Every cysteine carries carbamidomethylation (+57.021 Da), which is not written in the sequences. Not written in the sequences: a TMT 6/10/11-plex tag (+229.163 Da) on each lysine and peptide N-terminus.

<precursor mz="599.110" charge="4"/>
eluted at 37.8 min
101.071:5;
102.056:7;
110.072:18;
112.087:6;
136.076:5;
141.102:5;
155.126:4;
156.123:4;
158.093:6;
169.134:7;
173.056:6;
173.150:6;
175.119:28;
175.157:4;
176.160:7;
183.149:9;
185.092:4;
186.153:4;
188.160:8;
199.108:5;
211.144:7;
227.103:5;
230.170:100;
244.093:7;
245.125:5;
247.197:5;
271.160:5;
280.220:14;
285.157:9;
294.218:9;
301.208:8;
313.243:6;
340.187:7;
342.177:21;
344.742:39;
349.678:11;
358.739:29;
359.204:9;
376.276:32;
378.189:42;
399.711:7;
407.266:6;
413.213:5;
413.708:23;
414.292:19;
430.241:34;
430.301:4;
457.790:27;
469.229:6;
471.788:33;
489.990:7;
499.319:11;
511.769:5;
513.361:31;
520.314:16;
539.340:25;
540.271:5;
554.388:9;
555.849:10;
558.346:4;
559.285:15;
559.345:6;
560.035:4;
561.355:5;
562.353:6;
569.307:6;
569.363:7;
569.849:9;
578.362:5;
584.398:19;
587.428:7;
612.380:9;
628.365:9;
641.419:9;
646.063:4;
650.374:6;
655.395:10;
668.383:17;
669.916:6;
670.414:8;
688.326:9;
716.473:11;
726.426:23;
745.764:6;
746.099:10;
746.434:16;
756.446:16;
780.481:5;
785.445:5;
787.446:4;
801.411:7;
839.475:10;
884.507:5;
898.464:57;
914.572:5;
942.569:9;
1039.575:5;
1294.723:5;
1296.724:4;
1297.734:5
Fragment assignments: [(102.056, "E immonium"), (112.087, "R-NH3 immonium"), (158.093, "y1-NH3"), (175.119, "y1"), (230.170, "tag ion"), (245.125, "y2-NH3"), (294.218, "b1^2"), (340.187, "int PLE"), (342.177, "y3-NH3"), (358.739, "b2^2"), (359.204, "y3"), (407.266, "b3^2"), (413.213, "y4-NH3"), (430.241, "y4"), (469.229, "int PLEE"), (471.788, "b4^2"), (499.319, "b7^3"), (520.314, "b5^2"), (540.271, "int PLEEA"), (554.388, "int PVK"), (559.285, "y5"), (569.363, "b9^3"), (569.849, "b6^2"), (587.428, "b1"), (612.380, "b10^3"), (628.365, "y9^2"), (655.395, "b11^3"), (688.326, "y6"), (716.473, "b2"), (726.426, "y11^2"), (780.481, "int PEPVK"), (801.411, "y7"), (839.475, "y13^2"), (898.464, "y8"), (914.572, "a4"), (942.569, "b4")]
Interpretation: KEPEPVKPLEEAPSR
Certainty: near certain
Competing matches: none in contention
Theoretical neutral mass: 2392.3934 Da | Matched intensity: 47% | Bond coverage: 13 of 14 | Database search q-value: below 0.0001 | Taxon: Mus musculus | Neutral mass: 2392.411 Da | Order not shown by the fragments: P13-S14

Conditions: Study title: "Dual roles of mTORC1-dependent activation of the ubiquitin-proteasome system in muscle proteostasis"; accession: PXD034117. This one is from Mus musculus. The protease used was trypsin. Instrument: Q Exactive HF.